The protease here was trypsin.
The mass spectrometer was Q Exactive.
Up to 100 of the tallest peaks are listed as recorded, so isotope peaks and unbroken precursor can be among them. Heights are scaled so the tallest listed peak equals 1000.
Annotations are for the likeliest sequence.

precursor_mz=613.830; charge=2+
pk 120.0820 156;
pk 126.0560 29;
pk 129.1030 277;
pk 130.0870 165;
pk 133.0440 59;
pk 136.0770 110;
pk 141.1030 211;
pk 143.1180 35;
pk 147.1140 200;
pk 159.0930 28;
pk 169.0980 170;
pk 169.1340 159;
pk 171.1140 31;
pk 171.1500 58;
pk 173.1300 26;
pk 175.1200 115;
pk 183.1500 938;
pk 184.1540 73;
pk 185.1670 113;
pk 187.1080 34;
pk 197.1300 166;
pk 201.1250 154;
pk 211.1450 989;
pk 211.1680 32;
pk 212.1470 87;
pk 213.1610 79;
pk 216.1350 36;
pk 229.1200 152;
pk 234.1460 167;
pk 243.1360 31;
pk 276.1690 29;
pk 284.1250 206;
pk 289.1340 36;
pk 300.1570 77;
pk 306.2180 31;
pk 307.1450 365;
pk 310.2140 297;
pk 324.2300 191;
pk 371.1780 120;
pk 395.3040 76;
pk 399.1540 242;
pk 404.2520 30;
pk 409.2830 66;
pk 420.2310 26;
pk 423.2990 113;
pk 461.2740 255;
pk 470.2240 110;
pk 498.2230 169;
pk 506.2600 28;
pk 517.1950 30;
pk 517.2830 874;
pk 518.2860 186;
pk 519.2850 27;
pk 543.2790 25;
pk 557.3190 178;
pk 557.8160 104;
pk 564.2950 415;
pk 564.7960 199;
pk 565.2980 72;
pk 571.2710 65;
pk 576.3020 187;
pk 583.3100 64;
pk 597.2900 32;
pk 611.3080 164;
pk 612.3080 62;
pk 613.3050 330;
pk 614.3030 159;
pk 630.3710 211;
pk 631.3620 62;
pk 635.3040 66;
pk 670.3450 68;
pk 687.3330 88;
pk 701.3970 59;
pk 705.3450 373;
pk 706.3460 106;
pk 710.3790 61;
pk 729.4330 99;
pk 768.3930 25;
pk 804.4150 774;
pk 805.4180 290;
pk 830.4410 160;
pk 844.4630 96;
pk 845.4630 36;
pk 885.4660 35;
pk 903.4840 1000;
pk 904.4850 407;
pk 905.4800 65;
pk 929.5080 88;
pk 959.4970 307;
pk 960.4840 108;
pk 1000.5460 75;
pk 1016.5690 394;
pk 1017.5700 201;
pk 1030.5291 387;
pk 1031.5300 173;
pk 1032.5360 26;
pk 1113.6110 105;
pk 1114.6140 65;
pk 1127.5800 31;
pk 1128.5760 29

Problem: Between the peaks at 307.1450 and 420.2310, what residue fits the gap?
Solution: A residue mass of 113.0841, that of leucine or isoleucine (L/I), matches the observed gap of 113.0860.

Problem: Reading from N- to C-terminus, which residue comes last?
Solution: Lysine [K].

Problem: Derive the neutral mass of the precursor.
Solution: First m/z − 1.00728, then × 2: 1225.645 Da.

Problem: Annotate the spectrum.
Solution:
| m/z | ion |
|---|---|
| 147.1140 | y(1) +K |
| 307.1450 | y(2) +C[Carbamidomethyl] |
| 420.2310 | y(3) +L |
| 517.2830 | y(4) +P |
| 630.3710 | y(5) +L |
| 729.4330 | y(6) +V |
| 844.4630 | y(7) +D |
| 959.4970 | y(8) +D |
| 1030.5291 | y(9) +A |
| 1127.5800 | y(10) +P |
| 564.2950 | y(10) 2+ |
| 197.1300 | b(2) +VP |
| 498.2230 | b(5) +ADD |
| 597.2900 | b(6) +V |
| 710.3790 | b(7) +L |
| 129.1030 | y(1)-H2O |
| 130.0870 | y(1)-NH3 |
| 289.1340 | y(2)-H2O |
| 169.1340 | a(2) |
| 470.2240 | a(5) |
| 284.1250 | int. PAD |
| 310.2140 | int. VLP |
| 324.2300 | int. LPL |
| 371.1780 | int. PLC[Carbamidomethyl] |
| 399.1540 | int. PADD |
| 423.2990 | int. VLPL |
| 611.3080 | int. PADDVL |
| 133.0440 | Imm-C(cam) |
| 518.2860 | y(4) isotope |
| 519.2850 | y(4) 2nd isotope |
| 564.7960 | y(10) 2+ isotope |
| 565.2980 | y(10) 2+ 2nd isotope |
| 612.3080 | int. PADDVL isotope |
| 845.4630 | y(7) isotope |
| 1031.5300 | y(9) isotope |
| 1032.5360 | y(9) 2nd isotope |
| 1128.5760 | y(10) isotope |

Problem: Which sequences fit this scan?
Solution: VPADDVLPLC[Carbamidomethyl]K, firm